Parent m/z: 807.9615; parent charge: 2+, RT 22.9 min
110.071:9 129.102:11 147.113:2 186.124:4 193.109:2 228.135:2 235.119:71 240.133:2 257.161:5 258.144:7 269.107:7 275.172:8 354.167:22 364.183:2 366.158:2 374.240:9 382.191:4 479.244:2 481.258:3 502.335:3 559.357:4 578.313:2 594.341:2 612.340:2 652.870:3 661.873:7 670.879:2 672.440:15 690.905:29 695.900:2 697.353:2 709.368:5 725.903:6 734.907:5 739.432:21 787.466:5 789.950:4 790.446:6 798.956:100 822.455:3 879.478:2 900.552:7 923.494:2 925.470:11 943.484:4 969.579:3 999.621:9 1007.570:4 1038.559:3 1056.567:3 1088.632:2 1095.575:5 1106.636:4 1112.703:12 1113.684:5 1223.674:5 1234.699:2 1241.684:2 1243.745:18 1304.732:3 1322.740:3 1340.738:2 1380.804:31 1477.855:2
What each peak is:
y1 +K: 147.11
y2 +Q: 275.17
y3 +V: 374.24
y4 +K: 502.34
y5 +G: 559.36
y6 +L: 672.44
y7 +D: 787.47
y8 +L: 900.55
y9 +V: 999.62
y10 +I: 1112.70
y11 +M: 1243.75
y12 +H: 1380.80
y12²⁺: 690.91
y13 +P: 1477.86
y13²⁺: 739.43
b2 +HP: 235.12
b8: 943.48
b9 +L: 1056.57
b11 +GK: 1241.68
b12²⁺ +V: 670.88
b13²⁺ +Q: 734.91
y1-H2O: 129.10
y2-H2O: 257.16
y2-NH3: 258.14
b3-H2O: 354.17
b8-H2O: 925.47
b9-H2O: 1038.56
b10-H2O: 1095.58
b11-H2O: 1223.67
b11-H2O²⁺: 612.34
b12-H2O: 1322.74
b12-H2O²⁺: 661.87
b13-H2O²⁺: 725.90
parent-H2O²⁺: 798.96
int. GK: 186.12
int. VQ: 228.14
int. HM: 269.11
int. PHM: 366.16
int. HMI: 382.19
int. PHMI: 479.24
int. HMIV: 481.26
int. PHMIV: 578.31
Imm-H: 110.07
Possible peptides:
  HPHMIVLDLGKVQK (firm, 99%)
Monoisotopic mass: 1613.9076 Da
Mass error: +0.5 ppm
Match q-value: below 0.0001
Protein match: Beta-galactosidase (Amuc_1686, B2UM60)
Measured neutral mass: 1613.908 Da
Order not fixed by the main ion series: none

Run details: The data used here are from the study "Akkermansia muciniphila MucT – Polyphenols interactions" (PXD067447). The sample is from Akkermansia muciniphila ATCC BAA-835. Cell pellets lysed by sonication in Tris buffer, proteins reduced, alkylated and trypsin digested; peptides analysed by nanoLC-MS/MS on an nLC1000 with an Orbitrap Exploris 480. The digest was prepared with trypsin. The measurements used Orbitrap Exploris 480 as the mass spectrometer and HCD for fragmentation.